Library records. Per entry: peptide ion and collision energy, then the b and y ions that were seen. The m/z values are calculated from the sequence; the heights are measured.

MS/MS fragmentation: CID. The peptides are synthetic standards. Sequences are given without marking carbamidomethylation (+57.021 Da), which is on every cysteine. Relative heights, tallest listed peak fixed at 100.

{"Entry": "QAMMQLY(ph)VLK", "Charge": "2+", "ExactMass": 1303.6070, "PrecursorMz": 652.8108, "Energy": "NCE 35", "peak_list": [[200.1030,3,"b2"],[260.1969,22,"y2"],[331.1435,12,"b3"],[358.1931,1,"y5++"],[359.2653,33,"y3"],[422.2224,3,"y6++"],[462.1839,15,"b4"],[487.7427,97,"y7++"],[553.2629,76,"y8++"],[588.7815,19,"y9++"],[590.2425,18,"b5"],[602.2949,100,"y4"],[703.3266,8,"b6"],[715.3790,98,"y5"],[843.4376,67,"y6"],[946.3563,10,"b7"],[974.4781,52,"y7"],[1045.4247,9,"b8"],[1105.5186,36,"y8"],[1158.5087,23,"b9"],[1176.5557,5,"y9"]]}

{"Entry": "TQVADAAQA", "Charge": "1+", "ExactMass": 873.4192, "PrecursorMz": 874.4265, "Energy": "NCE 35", "peak_list": [[329.1819,3,"b3"],[400.2191,2,"b4"],[475.2147,2,"y5"],[515.2460,9,"b5"],[546.2518,5,"y6"],[586.2831,23,"b6"],[645.3203,10,"y7"],[657.3203,69,"b7"],[785.3788,100,"b8"]]}

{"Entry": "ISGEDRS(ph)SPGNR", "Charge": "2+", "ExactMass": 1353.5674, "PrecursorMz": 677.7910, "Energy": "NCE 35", "peak_list": [[289.1619,3,"y2"],[346.1833,8,"y3"],[387.1874,4,"b4"],[427.1874,29,"y7++"],[443.2361,100,"y4"],[456.6766,3,"b8++"],[484.7009,23,"y8++"],[502.2144,17,"b5"],[530.2681,66,"y5"],[533.7137,3,"b10++"],[549.2222,5,"y9++"],[577.7330,37,"y10++"],[658.3155,15,"b6"],[697.2665,5,"y6"],[825.3138,12,"b7"],[853.3676,21,"y7"],[912.3459,10,"b8"],[968.3945,4,"y8"],[1009.3986,8,"b9"],[1066.4200,7,"b10"],[1180.4630,7,"b11"]]}

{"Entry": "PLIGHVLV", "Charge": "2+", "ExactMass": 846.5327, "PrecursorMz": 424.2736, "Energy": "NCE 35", "peak_list": [[211.1441,20,"b2"],[231.1703,21,"y2"],[259.6579,5,"b5++"],[309.1921,54,"b6++"],[324.2282,4,"b3"],[330.2387,4,"y3"],[365.7342,100,"b7++"],[381.2496,12,"b4"],[518.3085,14,"b5"],[524.3191,8,"y5"],[617.3770,55,"b6"],[637.4032,39,"y6"],[730.4610,12,"b7"],[750.4872,5,"y7"]]}

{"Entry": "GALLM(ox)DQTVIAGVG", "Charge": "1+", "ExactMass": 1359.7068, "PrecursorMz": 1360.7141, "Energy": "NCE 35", "peak_list": [[617.2963,2,"b6"],[745.3549,3,"b7"],[846.4026,2,"b8"],[945.4710,14,"b9"],[1058.5551,25,"b10"],[1119.5714,1,"y11"],[1129.5922,28,"b11"],[1186.6136,17,"b12"],[1285.6820,100,"b13"]]}

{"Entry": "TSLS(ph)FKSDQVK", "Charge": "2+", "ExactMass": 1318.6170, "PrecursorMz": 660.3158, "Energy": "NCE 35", "peak_list": [[189.0870,5,"b2"],[246.1812,23,"y2"],[288.6530,5,"y5++"],[302.1711,4,"b3"],[352.7005,14,"y6++"],[374.2398,62,"y3"],[416.1860,6,"b7++"],[469.1694,33,"b4"],[473.6995,15,"b8++"],[489.2667,14,"y4"],[509.7339,57,"y8++"],[537.7288,15,"b9++"],[566.2759,97,"y9++"],[576.2988,94,"y5"],[587.2630,25,"b10++"],[609.7919,54,"y10++"],[616.2378,84,"b5"],[704.3937,93,"y6"],[744.3328,17,"b6"],[831.3648,18,"b7"],[851.4622,100,"y7"],[946.3918,77,"b8"],[1018.4605,42,"y8"],[1074.4503,15,"b9"],[1131.5446,2,"y9"],[1173.5188,42,"b10"]]}

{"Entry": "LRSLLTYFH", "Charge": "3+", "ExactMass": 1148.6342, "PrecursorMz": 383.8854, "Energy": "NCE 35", "peak_list": [[156.0768,14,"y1"],[233.6079,10,"y3++"],[235.6579,4,"b4++"],[270.1924,7,"b2"],[284.1317,84,"y4++"],[292.2000,84,"b5++"],[303.1452,15,"y2"],[340.6738,15,"y5++"],[342.7238,49,"b6++"],[357.2245,6,"b3"],[424.2554,5,"b7++"],[466.2085,47,"y3"],[470.3085,48,"b4"],[497.7896,7,"b8++"],[518.7823,2,"y8++"],[567.2562,100,"y4"],[583.3926,41,"b5"],[680.3402,2,"y5"],[684.4403,5,"b6"]]}

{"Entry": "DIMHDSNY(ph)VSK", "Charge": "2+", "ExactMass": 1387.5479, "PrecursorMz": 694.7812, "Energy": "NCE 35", "peak_list": [[229.1183,3,"b2"],[234.1448,12,"y2"],[333.2133,8,"y3"],[360.1588,1,"b3"],[497.2177,19,"b4"],[515.2055,100,"y8++"],[528.6783,9,"b8++"],[576.2429,6,"y4"],[578.2125,2,"b9++"],[580.7258,77,"y9++"],[612.2446,27,"b5"],[621.7285,5,"b10++"],[637.2678,41,"y10++"],[777.3179,46,"y6"],[813.3196,5,"b7"],[892.3448,57,"y7"],[1029.4037,30,"y8"],[1056.3492,16,"b8"],[1155.4176,28,"b9"],[1160.4442,8,"y9"],[1242.4497,5,"b10"]]}

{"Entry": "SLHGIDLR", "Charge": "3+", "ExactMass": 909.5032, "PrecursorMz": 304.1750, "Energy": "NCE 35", "peak_list": [[175.1190,22,"y1"],[198.1055,2,"b4++"],[201.1234,8,"b2"],[202.1186,18,"y3++"],[254.6475,33,"b5++"],[258.6606,8,"y4++"],[287.1714,12,"y5++"],[288.2030,75,"y2"],[312.1610,16,"b6++"],[338.1823,2,"b3"],[355.7008,61,"y6++"],[395.2037,4,"b4"],[403.2299,100,"y3"],[412.2429,45,"y7++"],[508.2878,10,"b5"]]}

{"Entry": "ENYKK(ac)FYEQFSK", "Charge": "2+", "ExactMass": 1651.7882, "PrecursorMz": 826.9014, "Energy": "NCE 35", "peak_list": [[234.1448,2,"y2"],[244.0928,1,"b2"],[381.2133,12,"y3"],[407.1561,4,"b3"],[426.7162,2,"b6++"],[509.2718,21,"y4"],[535.2511,3,"b4"],[559.7795,1,"y8++"],[572.7691,1,"b8++"],[623.8270,17,"y9++"],[636.7984,3,"b9++"],[638.3144,27,"y5"],[705.3566,57,"b5"],[710.3326,1,"b10++"],[753.8486,3,"b11++"],[762.3801,32,"y11++"],[801.3777,49,"y6"],[852.4250,10,"b6"],[948.4462,100,"y7"],[1015.4883,10,"b7"],[1118.5516,93,"y8"],[1144.5310,13,"b8"],[1246.6466,18,"y9"],[1272.5895,8,"b9"],[1409.7100,4,"y10"],[1419.6580,11,"b10"],[1506.6899,9,"b11"]]}

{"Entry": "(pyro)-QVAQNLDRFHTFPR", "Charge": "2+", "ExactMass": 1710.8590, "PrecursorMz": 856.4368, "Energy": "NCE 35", "peak_list": [[272.1717,8,"y2"],[282.1448,2,"b3"],[410.2034,3,"b4"],[419.2401,11,"y3"],[454.7329,10,"b8++"],[480.7617,100,"y7++"],[520.2878,17,"y4"],[524.2463,9,"b5"],[528.2671,13,"b9++"],[538.2752,3,"y8++"],[594.8173,4,"y9++"],[596.7965,8,"b10++"],[637.3304,14,"b6"],[647.3204,9,"b11++"],[651.8387,5,"y10++"],[657.3467,24,"y5"],[715.8680,3,"y11++"],[720.8546,3,"b12++"],[751.3866,6,"y12++"],[752.3574,5,"b7"],[769.3810,6,"b13++"],[804.4152,28,"y6"],[908.4584,16,"b8"],[960.5162,7,"y7"],[1055.5269,12,"b9"],[1075.5432,1,"y8"],[1192.5858,15,"b10"],[1293.6334,5,"b11"],[1440.7019,18,"b12"],[1537.7546,4,"b13"]]}

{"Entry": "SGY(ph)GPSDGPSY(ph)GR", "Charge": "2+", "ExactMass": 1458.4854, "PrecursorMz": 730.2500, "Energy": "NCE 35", "peak_list": [[232.1404,6,"y2"],[388.0904,27,"b3"],[416.1553,3,"y7++"],[445.1119,18,"b4"],[475.1701,11,"y3"],[508.1977,6,"y9++"],[536.7084,5,"y10++"],[542.1647,2,"b5"],[562.2021,4,"y4"],[629.1967,9,"b6"],[658.2232,19,"y11++"],[659.2549,32,"y5"],[686.7339,18,"y12++"],[716.2763,100,"y6"],[744.2236,33,"b7"],[801.2451,5,"b8"],[831.3033,25,"y7"],[898.2979,4,"b9"],[918.3353,13,"y8"],[985.3299,4,"b10"],[1015.3881,28,"y9"],[1072.4095,53,"y10"],[1228.3595,5,"b11"],[1285.3810,3,"b12"]]}